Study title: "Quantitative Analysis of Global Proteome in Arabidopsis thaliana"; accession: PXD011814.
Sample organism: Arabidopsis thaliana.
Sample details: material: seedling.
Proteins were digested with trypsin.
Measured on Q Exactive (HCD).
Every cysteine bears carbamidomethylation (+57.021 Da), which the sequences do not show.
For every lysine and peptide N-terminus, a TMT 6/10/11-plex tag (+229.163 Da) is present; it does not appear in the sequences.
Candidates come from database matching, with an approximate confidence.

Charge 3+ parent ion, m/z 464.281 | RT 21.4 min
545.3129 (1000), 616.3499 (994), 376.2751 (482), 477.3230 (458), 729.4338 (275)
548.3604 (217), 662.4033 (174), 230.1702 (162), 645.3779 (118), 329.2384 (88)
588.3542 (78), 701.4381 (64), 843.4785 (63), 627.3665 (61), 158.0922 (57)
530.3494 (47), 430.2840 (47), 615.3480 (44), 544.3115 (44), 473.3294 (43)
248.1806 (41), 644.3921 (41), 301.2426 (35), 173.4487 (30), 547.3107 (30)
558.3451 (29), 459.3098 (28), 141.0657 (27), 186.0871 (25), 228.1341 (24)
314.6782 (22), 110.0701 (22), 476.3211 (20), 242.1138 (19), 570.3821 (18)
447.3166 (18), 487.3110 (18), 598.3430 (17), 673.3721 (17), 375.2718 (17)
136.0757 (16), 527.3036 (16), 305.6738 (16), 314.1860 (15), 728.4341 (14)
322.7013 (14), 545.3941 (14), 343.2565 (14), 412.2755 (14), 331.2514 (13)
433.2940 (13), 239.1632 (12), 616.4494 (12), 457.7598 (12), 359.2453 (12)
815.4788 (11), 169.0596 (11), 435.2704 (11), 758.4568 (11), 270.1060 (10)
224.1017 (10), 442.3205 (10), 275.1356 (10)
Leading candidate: VTDALNATK, probability 0.99
Modified residues: only the fixed ones; Formula: C55[13C]8H109N13[15N]2O19; Share of listed intensity explained: 86%; Order not shown by the fragments: none
Peak assignments:
545.3129 (1000) (b3), 616.3499 (994) (b4), 376.2751 (482) (y1), 477.3230 (458) (y2), 729.4338 (275) (b5)
548.3604 (217) (y3), 662.4033 (174) (y4), 230.1702 (162) (intact tag), 645.3779 (118) (y4-17), 329.2384 (88) (b1)
588.3542 (78) (a4), 701.4381 (64) (a5), 843.4785 (63) (b6), 627.3665 (61) (unknown), 158.0922 (57) (internal-NA-28)
530.3494 (47) (y3-18), 430.2840 (47) (b2), 615.3480 (44) (unknown), 544.3115 (44) (unknown), 473.3294 (43) (unknown)
248.1806 (41) (unknown), 644.3921 (41) (y4-18), 301.2426 (35) (a1), 173.4487 (30) (unknown), 547.3107 (30) (unknown)
558.3451 (29) (unknown), 459.3098 (28) (y2-18), 141.0657 (27) (unknown), 186.0871 (25) (internal-NA), 228.1341 (24) (internal-LN)
314.6782 (22) (unknown), 110.0701 (22) (unknown), 476.3211 (20) (unknown), 242.1138 (19) (unknown), 570.3821 (18) (unknown)
447.3166 (18) (unknown), 487.3110 (18) (unknown), 598.3430 (17) (b4-18), 673.3721 (17) (unknown), 375.2718 (17) (unknown)
136.0757 (16) (unknown), 527.3036 (16) (b3-18), 305.6738 (16) (unknown), 314.1860 (15) (unknown), 728.4341 (14) (unknown)
322.7013 (14) (y4-18(2+)), 545.3941 (14) (unknown), 343.2565 (14) (unknown), 412.2755 (14) (b2-18), 331.2514 (13) (unknown)
433.2940 (13) (unknown), 239.1632 (12) (y2(2+)), 616.4494 (12) (unknown), 457.7598 (12) (unknown), 359.2453 (12) (y1-17)
815.4788 (11) (a6), 169.0596 (11) (unknown), 435.2704 (11) (unknown), 758.4568 (11) (y5-17), 270.1060 (10) (unknown)
224.1017 (10) (unknown), 442.3205 (10) (unknown), 275.1356 (10) (unknown)